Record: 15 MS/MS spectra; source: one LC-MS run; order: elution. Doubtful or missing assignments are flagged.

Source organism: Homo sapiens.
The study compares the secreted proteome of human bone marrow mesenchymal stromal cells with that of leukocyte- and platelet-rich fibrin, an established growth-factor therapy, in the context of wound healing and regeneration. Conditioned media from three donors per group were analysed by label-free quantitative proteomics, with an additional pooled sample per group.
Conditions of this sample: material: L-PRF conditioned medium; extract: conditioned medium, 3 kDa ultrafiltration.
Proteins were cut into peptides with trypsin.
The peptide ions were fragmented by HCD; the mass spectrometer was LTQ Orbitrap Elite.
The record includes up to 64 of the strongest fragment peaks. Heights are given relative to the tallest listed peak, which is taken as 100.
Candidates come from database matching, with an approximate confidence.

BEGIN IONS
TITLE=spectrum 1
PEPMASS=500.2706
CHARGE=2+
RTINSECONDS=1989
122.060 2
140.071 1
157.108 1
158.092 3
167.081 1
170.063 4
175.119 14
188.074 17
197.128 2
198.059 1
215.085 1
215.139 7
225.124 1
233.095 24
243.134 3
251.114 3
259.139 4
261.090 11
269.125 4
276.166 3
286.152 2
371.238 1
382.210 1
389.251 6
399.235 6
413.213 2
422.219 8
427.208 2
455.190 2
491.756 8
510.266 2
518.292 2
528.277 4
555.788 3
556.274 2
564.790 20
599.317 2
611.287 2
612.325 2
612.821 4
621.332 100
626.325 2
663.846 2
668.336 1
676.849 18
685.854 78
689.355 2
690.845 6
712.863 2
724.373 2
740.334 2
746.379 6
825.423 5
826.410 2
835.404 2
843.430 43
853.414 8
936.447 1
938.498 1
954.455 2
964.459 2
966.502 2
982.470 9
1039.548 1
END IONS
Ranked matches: {"RPGGNEITR": 0.99}
Assignments: y1-H2O+ at 157.11 | y1-NH3+ at 158.09 | y1+ at 175.12 | y2-NH3+ at 259.14 | y2+ at 276.17 | y3-H2O+ at 371.24 | y3+ at 389.25 | b8++ at 413.21 | y8++ at 422.22 | int PGGNE at 455.19 | p-NH3++ at 491.76 | y4+ at 518.29 | b6+ at 611.29 | y6+ at 689.36 | b7+ at 724.37 | y7+ at 746.38 | b8+ at 825.42 | y8-NH3+ at 826.41 | y8+ at 843.43

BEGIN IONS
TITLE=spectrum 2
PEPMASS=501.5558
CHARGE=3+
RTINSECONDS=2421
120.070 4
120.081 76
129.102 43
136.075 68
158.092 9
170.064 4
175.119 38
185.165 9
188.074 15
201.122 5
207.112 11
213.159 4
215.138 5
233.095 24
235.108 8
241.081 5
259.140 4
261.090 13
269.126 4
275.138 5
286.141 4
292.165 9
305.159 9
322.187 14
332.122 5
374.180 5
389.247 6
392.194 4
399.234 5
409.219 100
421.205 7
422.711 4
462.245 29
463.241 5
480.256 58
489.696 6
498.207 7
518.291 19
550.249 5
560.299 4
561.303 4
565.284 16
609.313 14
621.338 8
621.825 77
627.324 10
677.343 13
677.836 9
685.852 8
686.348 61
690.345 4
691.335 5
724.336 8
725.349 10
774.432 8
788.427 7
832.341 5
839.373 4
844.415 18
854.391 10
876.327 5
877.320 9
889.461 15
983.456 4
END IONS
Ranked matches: {"YKEENDD[Dehydrated]FASFR": 0.75, "YKEEND[Dehydrated]DFASFR": 0.10}
The site of the modification is ambiguous.
Assignments (best match): F immonium at 120.08 | Y immonium at 136.08 | y1-NH3+ at 158.09 | y1+ at 175.12 | int SF-CO at 207.11 | int SF at 235.11 | b2-NH3+ at 275.14 | b2+ at 292.17 | y2-NH3+ at 305.16 | y2+ at 322.19 | y3-NH3+ at 392.19 | y3+ at 409.22 | b3+ at 421.21 | y4-H2O+ at 462.25 | y4+ at 480.26 | b4+ at 550.25 | y5-H2O+ at 609.31 | y5+ at 627.32 | y6+ at 724.34 | y7+ at 839.37 | b7+ at 876.33

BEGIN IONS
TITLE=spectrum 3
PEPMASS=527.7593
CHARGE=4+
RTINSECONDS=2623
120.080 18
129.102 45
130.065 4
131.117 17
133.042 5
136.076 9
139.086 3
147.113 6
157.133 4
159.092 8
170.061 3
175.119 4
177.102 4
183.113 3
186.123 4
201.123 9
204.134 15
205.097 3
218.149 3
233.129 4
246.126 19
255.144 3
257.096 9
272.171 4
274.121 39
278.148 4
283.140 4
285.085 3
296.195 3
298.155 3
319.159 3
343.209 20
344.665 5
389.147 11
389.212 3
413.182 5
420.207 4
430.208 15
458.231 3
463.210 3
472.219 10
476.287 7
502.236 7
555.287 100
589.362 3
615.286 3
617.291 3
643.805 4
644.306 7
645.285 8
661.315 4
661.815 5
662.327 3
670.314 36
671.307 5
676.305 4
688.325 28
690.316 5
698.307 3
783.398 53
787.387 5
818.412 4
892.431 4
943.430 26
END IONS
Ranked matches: {"KWDPYKQGFGNVAT[Dehydrated]NTDGK": 0.80, "KWDPYKQGFGNVATNT[Dehydrated]DGK": 0.05}
The site of the modification is ambiguous.
Assignments (best match): F immonium at 120.08 | y1-H2O+ at 129.10 | Y immonium at 136.08 | y1+ at 147.11 | W immonium at 159.09 | y2-H2O+ at 186.12 | y2+ at 204.13 | b2-NH3+ at 298.16 | y3+ at 319.16 | y7++ at 344.67 | b3-NH3+ at 413.18 | y4+ at 420.21 | b3+ at 430.21 | y6+ at 617.29 | b11++ at 661.32 | b11++ isotope at 661.82 | a5+ at 662.33 | y7-H2O+ at 670.31 | y7-NH3+ at 671.31 | y7+ at 688.33 | b5+ at 690.32 | y8+ at 787.39 | b6+ at 818.41

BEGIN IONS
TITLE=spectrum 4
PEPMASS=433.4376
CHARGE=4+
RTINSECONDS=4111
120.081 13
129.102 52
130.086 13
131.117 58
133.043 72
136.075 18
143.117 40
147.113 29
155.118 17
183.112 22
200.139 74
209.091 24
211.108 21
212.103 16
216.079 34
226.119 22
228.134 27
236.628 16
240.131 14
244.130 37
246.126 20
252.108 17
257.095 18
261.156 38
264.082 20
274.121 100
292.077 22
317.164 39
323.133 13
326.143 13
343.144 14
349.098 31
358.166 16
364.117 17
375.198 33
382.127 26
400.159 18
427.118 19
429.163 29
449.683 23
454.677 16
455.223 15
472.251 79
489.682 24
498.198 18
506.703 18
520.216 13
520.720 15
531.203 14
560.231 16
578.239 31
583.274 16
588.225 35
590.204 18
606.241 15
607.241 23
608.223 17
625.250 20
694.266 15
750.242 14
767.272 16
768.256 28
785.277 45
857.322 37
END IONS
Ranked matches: {"LC[Carbamidomethyl]MGSGLNLC[Carbamidomethyl]EPNNK with an aluminium ion in place of three protons (+23.958 Da) (unlocalised)": 0.90}
Assignments: y1-H2O+ at 129.10 | y1-NH3+ at 130.09 | C(cam) immonium at 133.04 | y1+ at 147.11 | y4++ at 236.63 | y2-NH3+ at 244.13 | a2+ at 246.13 | y2+ at 261.16 | b2+ at 274.12 | int PNN at 326.14 | int C[Carbamidomethyl]MG at 349.10 | y3+ at 375.20 | y7++ at 449.68 | y4-NH3+ at 455.22 | y4+ at 472.25 | y8-NH3++ at 498.20 | y8++ at 506.70 | b5-H2O+ at 531.20 | a6+ at 578.24 | b6-H2O+ at 588.23 | b6+ at 606.24 | y5-H2O+ at 607.24 | y5-NH3+ at 608.22 | y5+ at 625.25 | y6-H2O+ at 767.27 | y6-NH3+ at 768.26 | y6+ at 785.28

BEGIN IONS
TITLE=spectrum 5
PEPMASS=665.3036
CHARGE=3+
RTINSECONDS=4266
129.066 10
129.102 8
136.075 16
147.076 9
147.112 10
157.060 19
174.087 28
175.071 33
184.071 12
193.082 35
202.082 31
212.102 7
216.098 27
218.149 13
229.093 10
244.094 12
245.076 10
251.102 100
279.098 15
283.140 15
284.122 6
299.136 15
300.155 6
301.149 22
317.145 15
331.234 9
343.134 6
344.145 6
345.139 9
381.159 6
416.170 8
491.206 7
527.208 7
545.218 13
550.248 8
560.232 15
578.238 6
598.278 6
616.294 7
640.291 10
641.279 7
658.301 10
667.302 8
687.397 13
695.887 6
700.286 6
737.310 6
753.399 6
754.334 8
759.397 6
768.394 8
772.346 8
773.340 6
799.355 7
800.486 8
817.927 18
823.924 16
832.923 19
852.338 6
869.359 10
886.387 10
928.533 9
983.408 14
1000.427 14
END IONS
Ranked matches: {"NSVDELNNNVEAVSQTSSS": 0.99}
Assignments: a2+ at 174.09 | y2-H2O+ at 175.07 | b2-H2O+ at 184.07 | y2+ at 193.08 | b2+ at 202.08 | b3-H2O+ at 283.14 | b3-NH3+ at 284.12 | int SQT-H2O at 299.14 | int VEA at 300.16 | b3+ at 301.15 | int SQT at 317.15 | int NNN at 343.13 | int VDE at 344.15 | y4+ at 381.16 | b4+ at 416.17 | y5-H2O+ at 491.21 | b5-H2O+ at 527.21 | b5+ at 545.22 | y6-H2O+ at 578.24 | y17+++ at 598.28 | b6-H2O+ at 640.29 | b6-NH3+ at 641.28 | b6+ at 658.30 | b7-H2O+ at 754.33 | b7+ at 772.35 | b8-NH3+ at 869.36 | b8+ at 886.39 | b9-NH3+ at 983.41 | b9+ at 1000.43

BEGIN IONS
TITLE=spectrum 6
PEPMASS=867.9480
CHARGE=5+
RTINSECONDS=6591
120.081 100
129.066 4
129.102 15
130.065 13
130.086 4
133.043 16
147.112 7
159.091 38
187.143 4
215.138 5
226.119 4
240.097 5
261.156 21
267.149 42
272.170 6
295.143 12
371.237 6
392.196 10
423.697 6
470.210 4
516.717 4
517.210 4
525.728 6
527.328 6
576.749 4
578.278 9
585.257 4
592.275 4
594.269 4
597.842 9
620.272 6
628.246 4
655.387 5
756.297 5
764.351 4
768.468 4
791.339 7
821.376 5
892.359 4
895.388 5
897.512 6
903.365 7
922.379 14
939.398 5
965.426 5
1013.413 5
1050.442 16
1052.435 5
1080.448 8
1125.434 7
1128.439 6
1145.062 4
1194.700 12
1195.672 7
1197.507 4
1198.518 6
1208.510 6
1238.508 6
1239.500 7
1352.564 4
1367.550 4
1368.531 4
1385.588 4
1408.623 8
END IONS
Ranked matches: {"FFTSHNGMQFSTWDNDNDKFEGNC[Carbamidomethyl]AEQDGSGW[Dioxidation]W[Oxidation]MNK": 0.35}
Assignments: F immonium at 120.08 | y1-H2O+ at 129.10 | y1-NH3+ at 130.09 | C(cam) immonium at 133.04 | y1+ at 147.11 | W immonium at 159.09 | y2+ at 261.16 | a2+ at 267.15 | b2+ at 295.14 | y3+ at 392.20 | b9-H2O++ at 516.72 | b9-NH3++ at 517.21 | b9++ at 525.73 | y4+ at 594.27 | b7+ at 791.34 | b15-NH3++ at 892.36 | b8+ at 922.38 | y8+ at 1013.41 | b9+ at 1050.44 | y9+ at 1128.44 | b10+ at 1197.51 | b12+ at 1385.59

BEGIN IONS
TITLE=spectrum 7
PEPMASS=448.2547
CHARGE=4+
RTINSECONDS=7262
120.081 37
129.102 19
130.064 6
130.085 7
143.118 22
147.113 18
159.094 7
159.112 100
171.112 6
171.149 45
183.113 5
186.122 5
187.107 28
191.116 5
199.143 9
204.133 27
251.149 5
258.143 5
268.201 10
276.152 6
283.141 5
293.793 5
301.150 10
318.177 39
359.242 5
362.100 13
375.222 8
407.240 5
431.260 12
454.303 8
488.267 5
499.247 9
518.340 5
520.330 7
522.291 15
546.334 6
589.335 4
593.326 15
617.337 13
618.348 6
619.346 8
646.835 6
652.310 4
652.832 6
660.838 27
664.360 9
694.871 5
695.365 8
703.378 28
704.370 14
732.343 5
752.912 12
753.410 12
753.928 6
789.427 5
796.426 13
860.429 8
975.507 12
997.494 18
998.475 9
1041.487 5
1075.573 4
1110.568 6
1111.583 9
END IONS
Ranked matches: {"VVSVLT[Dehydrated]VLHQDWLNGK": 0.85}
Assignments: y1-H2O+ at 129.10 | y1-NH3+ at 130.09 | y1+ at 147.11 | W immonium at 159.09 | a2+ at 171.15 | y2-H2O+ at 186.12 | y2-NH3+ at 187.11 | b2+ at 199.14 | y2+ at 204.13 | y3-NH3+ at 301.15 | y3+ at 318.18 | y4+ at 431.26 | y8++ at 499.25 | y5+ at 617.34 | y11++ at 646.84 | y12-NH3++ at 694.87 | y12++ at 703.38 | y13++ at 752.91 | y13++ isotope at 753.41 | y14++ at 796.43 | y7+ at 860.43 | y8+ at 997.49 | y9+ at 1110.57

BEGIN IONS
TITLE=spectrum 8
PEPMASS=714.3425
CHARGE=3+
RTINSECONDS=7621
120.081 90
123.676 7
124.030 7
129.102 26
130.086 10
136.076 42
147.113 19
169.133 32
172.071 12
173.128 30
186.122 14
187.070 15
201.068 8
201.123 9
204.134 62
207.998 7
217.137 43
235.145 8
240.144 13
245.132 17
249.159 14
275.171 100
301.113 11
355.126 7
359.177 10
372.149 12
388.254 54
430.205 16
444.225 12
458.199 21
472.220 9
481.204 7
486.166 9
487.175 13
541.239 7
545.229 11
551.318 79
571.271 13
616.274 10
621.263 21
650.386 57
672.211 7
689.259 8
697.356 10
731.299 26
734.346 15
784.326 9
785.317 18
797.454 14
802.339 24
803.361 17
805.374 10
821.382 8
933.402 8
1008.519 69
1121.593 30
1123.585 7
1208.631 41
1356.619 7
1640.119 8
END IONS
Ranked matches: {"IMNGEADAMSLD[Dehydrated]GGFVYIAGK": 0.85}
Assignments: F immonium at 120.08 | y1-H2O+ at 129.10 | y1-NH3+ at 130.09 | Y immonium at 136.08 | y1+ at 147.11 | int NG at 172.07 | int SL-CO at 173.13 | y2-H2O+ at 186.12 | int GE at 187.07 | int SL at 201.12 | y2+ at 204.13 | a2+ at 217.14 | b2+ at 245.13 | y3+ at 275.17 | int NGE at 301.11 | b3+ at 359.18 | int NGEA at 372.15 | y4+ at 388.25 | y5+ at 551.32 | b6+ at 616.27 | y6+ at 650.39 | b7+ at 731.30 | b8-H2O+ at 784.33 | b8-NH3+ at 785.32 | y7+ at 797.45 | b8+ at 802.34 | y10+ at 1008.52 | y11+ at 1121.59 | y12+ at 1208.63

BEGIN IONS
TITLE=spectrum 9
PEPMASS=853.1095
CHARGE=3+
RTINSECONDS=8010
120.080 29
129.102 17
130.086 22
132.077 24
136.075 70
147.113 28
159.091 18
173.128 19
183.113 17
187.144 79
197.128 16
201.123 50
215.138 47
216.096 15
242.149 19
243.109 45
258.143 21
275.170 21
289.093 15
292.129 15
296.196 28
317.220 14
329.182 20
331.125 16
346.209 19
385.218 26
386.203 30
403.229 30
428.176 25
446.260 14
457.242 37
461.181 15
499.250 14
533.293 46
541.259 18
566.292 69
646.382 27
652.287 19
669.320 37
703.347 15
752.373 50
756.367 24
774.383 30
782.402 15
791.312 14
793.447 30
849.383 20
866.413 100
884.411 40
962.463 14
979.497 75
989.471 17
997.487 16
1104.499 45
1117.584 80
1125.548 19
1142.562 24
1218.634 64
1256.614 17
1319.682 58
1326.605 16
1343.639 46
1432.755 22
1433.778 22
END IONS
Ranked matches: {"TLNQPDSQLQLTTGN[Ammonia-loss]GLFLSEGLK": 0.70}
Assignments: F immonium at 120.08 | y1-H2O+ at 129.10 | y1-NH3+ at 130.09 | y1+ at 147.11 | int LS-CO at 173.13 | int LS-H2O at 183.11 | a2+ at 187.14 | b2-H2O+ at 197.13 | int LS at 201.12 | b2+ at 215.14 | int SQ at 216.10 | int QL at 242.15 | int NQ at 243.11 | y5-H2O++ at 258.14 | y3+ at 317.22 | b3+ at 329.18 | int DSQ at 331.13 | int QPDS at 428.18 | y4+ at 446.26 | b4+ at 457.24 | y5+ at 533.29 | int PDSQL at 541.26 | y6+ at 646.38 | b6-NH3+ at 652.29 | b6+ at 669.32 | y7+ at 793.45 | b8-H2O+ at 866.41 | b8+ at 884.41 | b9-H2O+ at 979.50 | b9+ at 997.49 | y11+ at 1117.58 | b10+ at 1125.55 | y12+ at 1218.63 | y13+ at 1319.68 | y14+ at 1432.76

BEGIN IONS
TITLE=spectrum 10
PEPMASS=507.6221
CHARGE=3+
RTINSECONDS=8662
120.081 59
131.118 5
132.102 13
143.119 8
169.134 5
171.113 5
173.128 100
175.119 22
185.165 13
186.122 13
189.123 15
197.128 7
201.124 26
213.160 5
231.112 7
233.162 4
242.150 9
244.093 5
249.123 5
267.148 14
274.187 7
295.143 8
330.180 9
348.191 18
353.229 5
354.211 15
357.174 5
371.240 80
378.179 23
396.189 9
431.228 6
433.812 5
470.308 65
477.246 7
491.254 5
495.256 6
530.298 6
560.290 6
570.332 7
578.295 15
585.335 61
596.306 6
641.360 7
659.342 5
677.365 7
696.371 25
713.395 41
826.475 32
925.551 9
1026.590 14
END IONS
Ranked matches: {"SLFFTVLQDVPVR": 0.99}
Assignments: F immonium at 120.08 | int VP-CO at 169.13 | a2+ at 173.13 | y1+ at 175.12 | int VL-CO at 185.17 | y3++ at 186.12 | int VP at 197.13 | b2+ at 201.12 | int VL at 213.16 | int FT-H2O at 231.11 | int LQ at 242.15 | int QD at 244.09 | int FT at 249.12 | int FF-CO at 267.15 | y2+ at 274.19 | int FF at 295.14 | b3-H2O+ at 330.18 | b3+ at 348.19 | y3-H2O+ at 353.23 | y3-NH3+ at 354.21 | int LQD at 357.17 | y3+ at 371.24 | int FFT-H2O at 378.18 | int FFT at 396.19 | y4+ at 470.31 | b4-H2O+ at 477.25 | b4+ at 495.26 | b5-H2O+ at 578.30 | y5+ at 585.34 | b5+ at 596.31 | b6-H2O+ at 677.37 | y6-NH3+ at 696.37 | y6+ at 713.40 | y7+ at 826.48 | y8+ at 925.55 | y9+ at 1026.59

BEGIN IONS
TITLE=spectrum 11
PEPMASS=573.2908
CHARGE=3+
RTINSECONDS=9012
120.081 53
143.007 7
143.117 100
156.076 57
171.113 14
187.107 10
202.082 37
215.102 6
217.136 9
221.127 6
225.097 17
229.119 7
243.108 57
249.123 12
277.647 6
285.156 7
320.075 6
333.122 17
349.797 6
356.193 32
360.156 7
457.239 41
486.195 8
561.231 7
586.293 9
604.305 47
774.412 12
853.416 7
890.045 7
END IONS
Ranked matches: {"GISNMLDVNGLFTLSH": 0.90}
Assignments: F immonium at 120.08 | a2+ at 143.12 | y1+ at 156.08 | b2+ at 171.11 | int DV-CO at 187.11 | int SN at 202.08 | int DV at 215.10 | int FT-CO at 221.13 | y2-H2O+ at 225.10 | int LD at 229.12 | y2+ at 243.11 | int FT at 249.12 | int NGL at 285.16 | int SNM at 333.12 | y3+ at 356.19 | int MLD at 360.16 | y4+ at 457.24 | b5-NH3+ at 486.20 | y5-H2O+ at 586.29 | y5+ at 604.31 | y7+ at 774.41

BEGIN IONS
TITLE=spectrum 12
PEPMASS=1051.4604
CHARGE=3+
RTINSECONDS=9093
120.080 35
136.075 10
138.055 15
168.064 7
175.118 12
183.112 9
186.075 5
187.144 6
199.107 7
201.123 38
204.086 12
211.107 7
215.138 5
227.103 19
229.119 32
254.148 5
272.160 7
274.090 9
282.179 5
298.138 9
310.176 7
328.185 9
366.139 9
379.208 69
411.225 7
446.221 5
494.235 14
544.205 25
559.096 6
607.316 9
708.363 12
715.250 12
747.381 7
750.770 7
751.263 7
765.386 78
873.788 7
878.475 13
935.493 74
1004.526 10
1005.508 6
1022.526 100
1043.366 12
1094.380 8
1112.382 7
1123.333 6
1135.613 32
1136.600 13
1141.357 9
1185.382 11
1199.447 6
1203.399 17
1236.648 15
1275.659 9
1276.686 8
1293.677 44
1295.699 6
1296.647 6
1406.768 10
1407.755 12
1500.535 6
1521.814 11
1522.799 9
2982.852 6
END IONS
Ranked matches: {"EVVTSEDGSDC[Carbamidomethyl]PEAMDLGTLSGIGTLDGFR, carrying an aluminium ion in place of three protons (+23.958 Da) at an undetermined site": 0.90}
Assignments: F immonium at 120.08 | y1+ at 175.12 | int TL-CO at 187.14 | int PE-CO at 199.11 | a2+ at 201.12 | b2-H2O+ at 211.11 | int TL at 215.14 | int PE at 227.10 | b2+ at 229.12 | int LGT-H2O at 254.15 | int LGT at 272.16 | int PEA at 298.14 | b3-H2O+ at 310.18 | b3+ at 328.19 | y3+ at 379.21 | b4-H2O+ at 411.23 | y4+ at 494.24 | int PEAMD at 544.21 | y5+ at 607.32 | y6+ at 708.36 | y7-H2O+ at 747.38 | y7+ at 765.39 | y8+ at 878.48 | y9+ at 935.49 | y10-H2O+ at 1004.53 | y10-NH3+ at 1005.51 | y10+ at 1022.53 | b10+ at 1043.37 | y11+ at 1135.61 | b11-H2O+ at 1185.38 | b11+ at 1203.40 | y12+ at 1236.65 | y13-H2O+ at 1275.66 | y13+ at 1293.68 | y14+ at 1406.77 | b14+ at 1500.54 | y15+ at 1521.81

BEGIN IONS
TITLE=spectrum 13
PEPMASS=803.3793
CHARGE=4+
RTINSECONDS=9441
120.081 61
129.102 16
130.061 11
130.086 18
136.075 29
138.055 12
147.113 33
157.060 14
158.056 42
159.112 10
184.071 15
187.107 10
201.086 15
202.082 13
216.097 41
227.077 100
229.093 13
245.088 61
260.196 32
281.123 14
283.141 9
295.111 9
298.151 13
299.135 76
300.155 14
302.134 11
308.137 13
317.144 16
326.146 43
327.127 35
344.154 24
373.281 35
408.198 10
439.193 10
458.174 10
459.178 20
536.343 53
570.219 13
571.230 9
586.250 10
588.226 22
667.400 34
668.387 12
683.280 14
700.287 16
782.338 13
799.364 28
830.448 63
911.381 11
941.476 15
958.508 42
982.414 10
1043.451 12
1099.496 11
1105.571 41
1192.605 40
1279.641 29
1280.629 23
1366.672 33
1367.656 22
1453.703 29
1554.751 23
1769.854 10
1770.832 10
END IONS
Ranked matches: {"[Carbamyl]-NSVDELNNNVEAVSQTSSSSFQYMYLLK": 0.90}
Assignments: F immonium at 120.08 | y1-H2O+ at 129.10 | a1+ at 130.06 | y1-NH3+ at 130.09 | Y immonium at 136.08 | y1+ at 147.11 | b1+ at 158.06 | int SV-CO at 159.11 | int SV at 187.11 | int EA at 201.09 | int SQ at 216.10 | b2-H2O+ at 227.08 | int NN at 229.09 | b2+ at 245.09 | y2+ at 260.20 | int YM at 295.11 | int SQT-H2O at 299.14 | int VEA at 300.16 | int SVD at 302.13 | int SQT at 317.14 | b3-H2O+ at 326.15 | b3-NH3+ at 327.13 | b3+ at 344.15 | y3+ at 373.28 | int MYL at 408.20 | int YMY at 458.17 | b4+ at 459.18 | y4+ at 536.34 | b5-H2O+ at 570.22 | b5+ at 588.23 | y6+ at 830.45 | b8-H2O+ at 911.38 | y7-NH3+ at 941.48 | y7+ at 958.51 | y8+ at 1105.57 | y9+ at 1192.61 | y10+ at 1279.64 | y11+ at 1366.67 | y24-H2O++ at 1367.66 | y12+ at 1453.70 | y13+ at 1554.75 | y15+ at 1769.85

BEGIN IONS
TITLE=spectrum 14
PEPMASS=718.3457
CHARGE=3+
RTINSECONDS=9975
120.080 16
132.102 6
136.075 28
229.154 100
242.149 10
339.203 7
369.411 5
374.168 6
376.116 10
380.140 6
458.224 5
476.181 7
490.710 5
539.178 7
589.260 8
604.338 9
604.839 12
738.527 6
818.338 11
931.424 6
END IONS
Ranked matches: {"MSEQLNDLTYDMEILQPL": 0.90}
Assignments: y1+ at 132.10 | Y immonium at 136.08 | y2+ at 229.15 | int QL at 242.15 | y3-H2O+ at 339.20 | int DME at 376.12 | int SEQL at 458.22 | b4+ at 476.18 | int YDME at 539.18 | b5+ at 589.26 | b7+ at 818.34 | b8+ at 931.42

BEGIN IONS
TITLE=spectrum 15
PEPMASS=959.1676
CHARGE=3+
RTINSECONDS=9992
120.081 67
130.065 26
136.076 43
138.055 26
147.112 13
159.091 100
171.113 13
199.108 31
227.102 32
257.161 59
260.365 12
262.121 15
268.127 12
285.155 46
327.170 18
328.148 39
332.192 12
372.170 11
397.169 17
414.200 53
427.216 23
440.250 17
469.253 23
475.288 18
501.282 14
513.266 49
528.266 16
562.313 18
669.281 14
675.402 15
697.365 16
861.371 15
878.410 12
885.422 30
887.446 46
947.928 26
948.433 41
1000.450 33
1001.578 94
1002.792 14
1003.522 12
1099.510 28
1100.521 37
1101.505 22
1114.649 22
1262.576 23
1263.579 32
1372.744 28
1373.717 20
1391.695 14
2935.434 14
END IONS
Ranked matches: {"[Carbamidomethyl]-NLEVLNFFNNQIEELPTQISSLQK": 0.35}
Assignments: F immonium at 120.08 | y1+ at 147.11 | a2+ at 257.16 | b2-NH3+ at 268.13 | b2+ at 285.16 | b3-NH3+ at 397.17 | b3+ at 414.20 | int LPTQ at 440.25 | y4+ at 475.29 | y9++ at 501.28 | b4+ at 513.27 | y5+ at 562.31 | y6+ at 675.40 | b7+ at 887.45 | y9+ at 1001.58 | y10+ at 1114.65 | y12+ at 1372.74